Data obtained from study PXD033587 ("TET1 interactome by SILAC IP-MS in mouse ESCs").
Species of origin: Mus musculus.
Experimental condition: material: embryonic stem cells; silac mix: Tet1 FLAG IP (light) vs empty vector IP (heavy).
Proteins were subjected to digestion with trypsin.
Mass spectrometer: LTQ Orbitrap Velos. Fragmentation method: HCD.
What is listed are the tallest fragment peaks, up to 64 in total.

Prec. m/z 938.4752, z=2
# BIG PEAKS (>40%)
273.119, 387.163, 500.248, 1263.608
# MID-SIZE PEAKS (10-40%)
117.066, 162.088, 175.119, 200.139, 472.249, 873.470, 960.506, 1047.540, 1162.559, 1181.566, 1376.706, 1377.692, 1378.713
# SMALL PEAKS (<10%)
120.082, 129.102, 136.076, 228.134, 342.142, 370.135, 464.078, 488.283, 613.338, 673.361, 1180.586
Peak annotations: a1+ at 117.07; y1+ at 175.12; internal-NI-CO at 200.14; internal-NI at 228.13; b2+ at 273.12; b3-NH3+ at 370.14; b3+ at 387.16; y9-NH3++ at 472.25; y4+ at 488.28; b4+ at 500.25; b5+ at 613.34; y6+ at 673.36; y8+ at 873.47; y9+ at 960.51; y10+ at 1047.54; y11+ at 1162.56; y12+ at 1263.61; y13+ at 1376.71
Top candidate: [Carbamidomethyl]-SQNIITDSSSLNAEAIR (leaning)